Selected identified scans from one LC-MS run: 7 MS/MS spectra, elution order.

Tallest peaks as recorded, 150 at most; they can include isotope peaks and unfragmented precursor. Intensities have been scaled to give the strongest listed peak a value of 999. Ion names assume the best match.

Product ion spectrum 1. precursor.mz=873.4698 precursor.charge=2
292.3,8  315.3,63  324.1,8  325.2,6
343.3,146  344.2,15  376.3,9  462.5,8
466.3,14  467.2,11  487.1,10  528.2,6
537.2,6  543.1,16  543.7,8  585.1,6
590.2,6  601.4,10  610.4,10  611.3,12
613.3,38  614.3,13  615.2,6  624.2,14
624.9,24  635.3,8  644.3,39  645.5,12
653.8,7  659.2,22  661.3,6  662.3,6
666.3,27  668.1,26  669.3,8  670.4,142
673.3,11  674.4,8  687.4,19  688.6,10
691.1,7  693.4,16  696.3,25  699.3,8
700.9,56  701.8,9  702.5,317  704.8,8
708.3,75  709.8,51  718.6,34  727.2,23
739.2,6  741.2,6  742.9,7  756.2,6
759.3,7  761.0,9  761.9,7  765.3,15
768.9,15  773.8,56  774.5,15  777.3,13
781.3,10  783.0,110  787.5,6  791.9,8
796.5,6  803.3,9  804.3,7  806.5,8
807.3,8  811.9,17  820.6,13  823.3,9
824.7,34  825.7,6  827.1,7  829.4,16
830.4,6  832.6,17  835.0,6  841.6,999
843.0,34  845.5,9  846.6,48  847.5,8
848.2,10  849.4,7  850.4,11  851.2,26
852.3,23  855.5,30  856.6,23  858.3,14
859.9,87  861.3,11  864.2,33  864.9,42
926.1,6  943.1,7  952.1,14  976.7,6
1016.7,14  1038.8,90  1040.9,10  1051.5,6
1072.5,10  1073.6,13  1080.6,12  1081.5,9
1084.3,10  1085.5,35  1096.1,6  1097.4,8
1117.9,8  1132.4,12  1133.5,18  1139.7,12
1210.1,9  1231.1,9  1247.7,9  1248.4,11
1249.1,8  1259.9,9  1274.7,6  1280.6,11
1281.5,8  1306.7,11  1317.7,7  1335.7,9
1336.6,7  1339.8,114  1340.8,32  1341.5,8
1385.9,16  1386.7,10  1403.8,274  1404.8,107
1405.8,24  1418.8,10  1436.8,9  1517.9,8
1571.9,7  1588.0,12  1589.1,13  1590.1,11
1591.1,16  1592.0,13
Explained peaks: 708.3: y6; 1403.8: y13; 702.5: y13++; 343.3: b1 +(tmt)-I; 824.7: b6; 1038.8: b8 +VD; 315.3: a1; 825.7: b6 iso1; 1404.8: y13 iso1
Putative peptide: (tmt)-IPPESAVDTM(ox)LTAR, probability 90%
Organism: Homo sapiens

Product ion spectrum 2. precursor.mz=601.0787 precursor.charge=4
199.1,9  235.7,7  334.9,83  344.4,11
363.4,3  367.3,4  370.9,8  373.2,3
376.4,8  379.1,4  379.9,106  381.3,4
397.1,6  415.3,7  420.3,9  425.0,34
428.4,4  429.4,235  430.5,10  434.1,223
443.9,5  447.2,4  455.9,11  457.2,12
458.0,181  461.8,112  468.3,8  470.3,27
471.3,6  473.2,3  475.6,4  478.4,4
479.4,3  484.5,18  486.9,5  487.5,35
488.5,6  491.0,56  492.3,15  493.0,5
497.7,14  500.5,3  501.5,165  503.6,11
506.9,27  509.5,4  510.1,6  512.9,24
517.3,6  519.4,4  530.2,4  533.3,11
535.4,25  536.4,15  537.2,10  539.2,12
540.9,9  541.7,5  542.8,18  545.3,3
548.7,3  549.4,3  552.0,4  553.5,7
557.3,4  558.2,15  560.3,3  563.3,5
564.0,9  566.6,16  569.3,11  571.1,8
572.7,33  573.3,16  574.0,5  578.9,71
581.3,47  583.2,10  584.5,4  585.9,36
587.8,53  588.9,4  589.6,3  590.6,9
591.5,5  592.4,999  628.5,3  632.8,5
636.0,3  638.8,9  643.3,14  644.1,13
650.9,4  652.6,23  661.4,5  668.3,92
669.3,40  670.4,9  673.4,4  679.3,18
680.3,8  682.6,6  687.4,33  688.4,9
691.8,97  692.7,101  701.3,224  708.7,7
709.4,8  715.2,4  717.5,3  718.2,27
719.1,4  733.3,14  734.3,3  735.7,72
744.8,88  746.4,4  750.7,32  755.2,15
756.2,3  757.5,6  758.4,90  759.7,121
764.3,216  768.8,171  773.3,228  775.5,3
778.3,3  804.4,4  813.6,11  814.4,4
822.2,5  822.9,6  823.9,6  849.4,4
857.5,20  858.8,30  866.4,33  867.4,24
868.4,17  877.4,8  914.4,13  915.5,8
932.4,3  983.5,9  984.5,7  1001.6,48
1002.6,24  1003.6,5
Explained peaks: 470.3: y4; 668.3: y6 +PT; 334.9: y6++; 866.4: y8 +PT; 434.1: y8++; 652.6: y13++; 701.3: y14++ +P; 744.8: y15++ +S; 773.3: y16++ +G; 487.5: b3 +(tmt)-GSL; 687.4: b5 +AE; 758.4: b6 +A; 379.9: b6++; 429.4: b7++ +V; 458.0: b8++ +G; 1001.6: b9 +S; 501.5: b9++; 768.8: b15++; 691.8: y14-H2O++; 759.7: b15-H2O++; 764.3: y16-NH3++ or y16-H2O++; 471.3: y4 iso1; 488.5: b3 iso1; 688.4: b5 iso1; 1002.6: b9 iso1
Putative peptide: (tmt)-GSLAEAVGSPPPAATPTPTPPTR, probability 99%
Organism: Homo sapiens

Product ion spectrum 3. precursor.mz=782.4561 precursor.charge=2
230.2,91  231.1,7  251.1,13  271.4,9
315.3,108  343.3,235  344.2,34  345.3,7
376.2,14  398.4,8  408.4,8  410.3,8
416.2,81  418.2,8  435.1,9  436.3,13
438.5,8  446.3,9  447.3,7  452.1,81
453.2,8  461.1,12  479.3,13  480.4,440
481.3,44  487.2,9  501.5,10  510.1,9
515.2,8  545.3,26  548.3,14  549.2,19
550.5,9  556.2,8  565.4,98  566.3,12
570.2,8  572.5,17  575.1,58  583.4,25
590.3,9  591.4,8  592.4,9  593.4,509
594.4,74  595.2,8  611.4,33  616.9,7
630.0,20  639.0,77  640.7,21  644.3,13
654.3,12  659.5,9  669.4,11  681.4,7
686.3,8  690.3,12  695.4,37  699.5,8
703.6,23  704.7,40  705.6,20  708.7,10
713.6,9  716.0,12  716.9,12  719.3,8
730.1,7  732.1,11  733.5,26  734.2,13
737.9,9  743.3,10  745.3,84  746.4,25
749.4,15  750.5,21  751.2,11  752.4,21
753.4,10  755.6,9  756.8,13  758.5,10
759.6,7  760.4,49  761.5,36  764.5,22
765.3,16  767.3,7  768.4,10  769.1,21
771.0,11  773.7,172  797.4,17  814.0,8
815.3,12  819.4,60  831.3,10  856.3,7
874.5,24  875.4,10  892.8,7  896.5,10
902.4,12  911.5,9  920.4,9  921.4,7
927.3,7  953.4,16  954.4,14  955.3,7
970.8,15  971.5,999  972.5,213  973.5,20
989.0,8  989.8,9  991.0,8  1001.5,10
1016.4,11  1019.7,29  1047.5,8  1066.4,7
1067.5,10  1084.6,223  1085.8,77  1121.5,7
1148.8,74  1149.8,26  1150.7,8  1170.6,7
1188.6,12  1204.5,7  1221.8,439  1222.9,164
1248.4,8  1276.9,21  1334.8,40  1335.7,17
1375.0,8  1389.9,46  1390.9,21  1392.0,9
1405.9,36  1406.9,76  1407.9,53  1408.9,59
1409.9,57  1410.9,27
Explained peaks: 416.2: y3 +QLR; 545.3: y4 +E; 745.3: y6 +TV; 874.5: y7 +E; 971.5: y8 +P; 1084.6: y9 +L; 1221.8: y10 +H; 611.4: y10++; 343.3: b1 +(tmt)-I; 480.4: b2 +H; 593.4: b3 +L; 819.4: b5 +PE; 1019.7: b7 +TV; 1148.8: b8 +E; 1276.9: b9 +Q; 1389.9: b10 +L; 315.3: a1; 452.1: a2; 565.4: a3; 773.7: p-H2O++; 481.3: b2 iso1; 594.4: b3 iso1; 746.4: y6 iso1; 875.4: y7 iso1; 972.5: y8 iso1; 1085.8: y9 iso1; 1149.8: b8 iso1; 1222.9: y10 iso1; 1390.9: b10 iso1
Putative peptide: (tmt)-IHLPETVEQLR, probability 99%
Organism: Homo sapiens

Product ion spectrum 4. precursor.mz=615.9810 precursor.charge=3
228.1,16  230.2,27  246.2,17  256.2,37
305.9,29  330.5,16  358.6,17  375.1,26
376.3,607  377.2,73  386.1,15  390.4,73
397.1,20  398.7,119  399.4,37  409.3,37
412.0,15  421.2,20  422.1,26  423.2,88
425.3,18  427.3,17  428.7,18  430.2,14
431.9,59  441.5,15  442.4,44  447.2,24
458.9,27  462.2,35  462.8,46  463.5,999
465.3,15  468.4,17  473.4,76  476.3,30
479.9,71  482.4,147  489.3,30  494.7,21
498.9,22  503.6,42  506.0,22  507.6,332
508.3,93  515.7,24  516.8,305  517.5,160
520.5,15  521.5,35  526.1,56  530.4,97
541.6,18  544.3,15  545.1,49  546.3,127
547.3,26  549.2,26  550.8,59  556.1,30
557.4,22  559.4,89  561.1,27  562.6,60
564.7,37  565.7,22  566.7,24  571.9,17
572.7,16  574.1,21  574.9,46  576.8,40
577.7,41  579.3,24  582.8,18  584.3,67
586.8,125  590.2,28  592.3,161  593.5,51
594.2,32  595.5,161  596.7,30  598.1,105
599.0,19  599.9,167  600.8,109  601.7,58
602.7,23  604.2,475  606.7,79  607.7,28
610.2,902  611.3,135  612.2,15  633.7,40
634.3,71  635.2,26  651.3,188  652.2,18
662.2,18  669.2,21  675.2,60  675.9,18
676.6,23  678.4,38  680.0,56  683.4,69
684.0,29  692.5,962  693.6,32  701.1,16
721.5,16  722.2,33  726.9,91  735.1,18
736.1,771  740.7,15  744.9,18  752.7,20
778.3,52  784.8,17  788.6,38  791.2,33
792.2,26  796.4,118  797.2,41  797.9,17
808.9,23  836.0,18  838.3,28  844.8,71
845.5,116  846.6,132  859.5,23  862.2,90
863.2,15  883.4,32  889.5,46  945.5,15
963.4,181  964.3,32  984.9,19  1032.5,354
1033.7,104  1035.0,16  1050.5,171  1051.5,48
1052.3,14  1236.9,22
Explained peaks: 376.3: y1 +K(tmt); 463.5: y2 +S; 796.4: y4 +WF; 398.7: y4++; 883.4: y5 +S; 862.2: b6; 963.4: b7 +T; 482.4: b7++; 1050.5: b8 +S; 692.5: b10++ +WF; 736.1: b11++ +S; 592.3: y3-H2O; 516.8: b8-H2O++; 726.9: b11-H2O++; 377.2: y1 iso1; 797.2: y4 iso1; 863.2: b6 iso1; 964.3: b7 iso1; 1051.5: b8 iso1
Putative peptide: (tmt)-SEESEATSWFSK(tmt), probability 99%
Organism: Homo sapiens

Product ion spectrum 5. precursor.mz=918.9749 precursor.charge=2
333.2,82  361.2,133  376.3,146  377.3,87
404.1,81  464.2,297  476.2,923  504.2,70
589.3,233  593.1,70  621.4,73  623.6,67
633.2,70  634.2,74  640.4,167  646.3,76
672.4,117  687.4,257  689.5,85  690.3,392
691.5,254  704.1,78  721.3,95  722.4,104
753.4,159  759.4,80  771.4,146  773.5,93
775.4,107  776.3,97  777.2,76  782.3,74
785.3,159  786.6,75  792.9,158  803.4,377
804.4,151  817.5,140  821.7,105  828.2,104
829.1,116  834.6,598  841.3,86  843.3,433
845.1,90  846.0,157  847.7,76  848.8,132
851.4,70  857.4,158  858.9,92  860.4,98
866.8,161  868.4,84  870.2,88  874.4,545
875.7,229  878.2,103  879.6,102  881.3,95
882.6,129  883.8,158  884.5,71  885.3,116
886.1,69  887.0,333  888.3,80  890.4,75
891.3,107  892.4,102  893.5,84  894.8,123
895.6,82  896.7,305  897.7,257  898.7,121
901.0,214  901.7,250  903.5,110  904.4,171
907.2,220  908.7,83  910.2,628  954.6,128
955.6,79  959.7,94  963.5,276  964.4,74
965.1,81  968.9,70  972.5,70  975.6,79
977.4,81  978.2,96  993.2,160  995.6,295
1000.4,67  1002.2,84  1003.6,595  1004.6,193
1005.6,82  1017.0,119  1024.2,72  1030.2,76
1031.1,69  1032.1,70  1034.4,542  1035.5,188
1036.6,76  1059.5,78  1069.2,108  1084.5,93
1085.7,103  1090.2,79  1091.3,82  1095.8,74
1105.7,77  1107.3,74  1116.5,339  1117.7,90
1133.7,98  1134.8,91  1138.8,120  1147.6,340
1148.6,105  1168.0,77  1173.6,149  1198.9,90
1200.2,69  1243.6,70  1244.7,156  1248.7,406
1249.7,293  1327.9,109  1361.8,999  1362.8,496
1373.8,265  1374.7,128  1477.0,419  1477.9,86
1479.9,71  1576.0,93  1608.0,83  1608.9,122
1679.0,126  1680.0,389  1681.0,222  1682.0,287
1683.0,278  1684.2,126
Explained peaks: 464.2: y4; 593.1: y5 +E; 721.3: y6 +Q; 834.6: y7 +L; 963.5: y8 +E; 1034.4: y9 +A; 1147.6: y10 +L; 1248.7: y11 +T; 1361.8: y12 +L; 361.2: b1 +(tmt)-M; 476.2: b2 +D; 589.3: b3 +L; 690.3: b4 +T; 803.4: b5 +L; 874.4: b6 +A; 1003.6: b7 +E; 1116.5: b8 +L; 1244.7: b9 +Q; 1373.8: b10 +E; 672.4: b4-H2O; 775.4: a5; 975.6: a7; 333.2: a1 or y3; 910.2: p-H2O++; 804.4: b5 iso1; 964.4: y8 iso1; 1004.6: b7 iso1; 1035.5: y9 iso1; 1117.7: b8 iso1; 1148.6: y10 iso1; 1249.7: y11 iso1; 1362.8: y12 iso1; 1374.7: b10 iso1
Putative peptide: (tmt)-MDLTLAELQEMASR, probability 99%
Organism: Homo sapiens

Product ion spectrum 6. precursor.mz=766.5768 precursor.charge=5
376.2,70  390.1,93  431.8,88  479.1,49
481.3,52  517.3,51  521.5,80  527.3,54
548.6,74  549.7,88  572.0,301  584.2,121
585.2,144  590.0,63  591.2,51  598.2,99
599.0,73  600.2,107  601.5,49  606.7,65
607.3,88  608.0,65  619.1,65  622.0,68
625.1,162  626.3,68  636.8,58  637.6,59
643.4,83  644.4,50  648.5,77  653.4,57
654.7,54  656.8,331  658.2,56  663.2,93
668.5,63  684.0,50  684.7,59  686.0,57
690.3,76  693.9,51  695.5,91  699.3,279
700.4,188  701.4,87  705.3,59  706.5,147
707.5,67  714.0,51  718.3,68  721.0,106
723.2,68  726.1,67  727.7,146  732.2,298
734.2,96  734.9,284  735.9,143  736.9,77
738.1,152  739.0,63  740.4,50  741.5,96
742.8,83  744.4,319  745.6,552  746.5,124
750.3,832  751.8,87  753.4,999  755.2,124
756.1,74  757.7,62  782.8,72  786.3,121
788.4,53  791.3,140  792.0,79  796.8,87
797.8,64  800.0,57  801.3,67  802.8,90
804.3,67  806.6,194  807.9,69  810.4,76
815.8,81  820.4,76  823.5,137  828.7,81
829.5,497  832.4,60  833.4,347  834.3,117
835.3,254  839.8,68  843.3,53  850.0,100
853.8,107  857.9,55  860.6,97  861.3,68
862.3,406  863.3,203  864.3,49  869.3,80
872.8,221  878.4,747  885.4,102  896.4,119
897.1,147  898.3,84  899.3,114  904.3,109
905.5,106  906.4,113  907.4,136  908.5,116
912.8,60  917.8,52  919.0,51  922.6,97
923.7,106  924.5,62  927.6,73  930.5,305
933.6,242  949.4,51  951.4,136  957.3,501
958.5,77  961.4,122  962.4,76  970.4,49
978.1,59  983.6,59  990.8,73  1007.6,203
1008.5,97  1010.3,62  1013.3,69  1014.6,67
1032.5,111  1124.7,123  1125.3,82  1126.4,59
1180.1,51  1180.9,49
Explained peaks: 390.1: y4; 527.3: y5 +H; 584.2: y6 +G; 699.3: y7 +D; 862.3: y8 +Y; 961.4: y9 +V; 1032.5: y10 +A; 922.6: y16++; 1007.6: y18++ +GL; 750.3: y20+++ +PH; 930.5: y26+++; 718.3: b4; 833.4: b5 +D; 904.3: b6 +A; 572.0: b8++ +HT; 607.3: b9++ +A; 656.8: b10++ +V; 706.5: b11++ +V; 734.9: b12++ +G; 744.4: b19+++; 1124.7: y20++ or y31+++; 834.3: b5 iso1; 863.3: y8 iso1; 962.4: y9 iso1
Putative peptide: (tmt)-VEMEDAHTAVVGIPHGLEDWSFFAVYDGHAGSR, probability 90%
Organism: Homo sapiens

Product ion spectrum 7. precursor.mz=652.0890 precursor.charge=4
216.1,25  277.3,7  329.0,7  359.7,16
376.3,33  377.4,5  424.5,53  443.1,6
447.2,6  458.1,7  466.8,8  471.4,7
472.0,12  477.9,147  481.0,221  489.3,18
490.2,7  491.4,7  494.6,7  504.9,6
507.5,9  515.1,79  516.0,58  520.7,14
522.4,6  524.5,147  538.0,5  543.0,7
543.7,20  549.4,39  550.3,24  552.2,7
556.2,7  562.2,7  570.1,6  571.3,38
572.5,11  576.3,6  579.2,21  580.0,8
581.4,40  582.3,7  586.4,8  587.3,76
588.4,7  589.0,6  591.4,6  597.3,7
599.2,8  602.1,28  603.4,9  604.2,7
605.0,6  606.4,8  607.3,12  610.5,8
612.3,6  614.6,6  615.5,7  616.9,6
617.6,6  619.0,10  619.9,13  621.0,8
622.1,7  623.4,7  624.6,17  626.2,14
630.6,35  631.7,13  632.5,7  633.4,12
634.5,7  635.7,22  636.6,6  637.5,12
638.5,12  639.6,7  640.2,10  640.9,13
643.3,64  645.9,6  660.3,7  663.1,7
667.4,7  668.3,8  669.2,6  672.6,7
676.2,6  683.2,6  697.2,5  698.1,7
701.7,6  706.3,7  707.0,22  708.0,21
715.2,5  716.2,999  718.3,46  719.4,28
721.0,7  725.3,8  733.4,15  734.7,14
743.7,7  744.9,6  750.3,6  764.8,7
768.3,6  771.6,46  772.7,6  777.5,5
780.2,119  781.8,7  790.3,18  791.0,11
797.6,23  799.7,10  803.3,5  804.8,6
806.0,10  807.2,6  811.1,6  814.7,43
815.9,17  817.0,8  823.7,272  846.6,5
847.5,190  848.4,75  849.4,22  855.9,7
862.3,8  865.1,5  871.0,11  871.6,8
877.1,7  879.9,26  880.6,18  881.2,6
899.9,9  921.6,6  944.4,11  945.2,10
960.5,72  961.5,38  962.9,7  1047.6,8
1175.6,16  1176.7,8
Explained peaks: 716.2: y12++; 477.9: y12+++; 780.2: y13++ +Q; 823.7: y14++ +S; 549.4: y14+++; 879.9: y15++ +I; 571.3: b3 +(tmt)-LDL; 718.3: b4 +F; 847.5: b5 +E; 960.5: b6 +I; 481.0: b6++; 524.5: b7++ +S; 707.0: y12-H2O++; 572.5: b3 iso1; 719.4: b4 iso1; 848.4: b5 iso1; 961.5: b6 iso1
Putative peptide: (tmt)-LDLFEISQPTEDLEFHGVMR, probability 90%
Organism: Homo sapiens

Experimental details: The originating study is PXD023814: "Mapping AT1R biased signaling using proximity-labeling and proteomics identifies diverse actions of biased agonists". The sample analysed here came from Homo sapiens. Doxycycline-induced AT1R-APEX cells, biotin-phenol/H2O2 labeling, TCA precipitation, streptavidin enrichment, LysC/trypsin on-bead digestion, SL-TMT labeling and pooling, Sep-Pak C18; Orbitrap Fusion / Fusion Lumos LC-MS/MS. Recorded for this sample: material: cells (streptavidin-enriched proximity-labeled proteins); genotype: doxycycline-inducible AT1R-APEX overexpression; extract: biotin-streptavidin enrichment; method: TMT multiplexed labeling, Orbitrap. Digestion of the proteins employed trypsin. Fragmentation type: CID. MS2 resolution: low (0.5 m/z tolerance).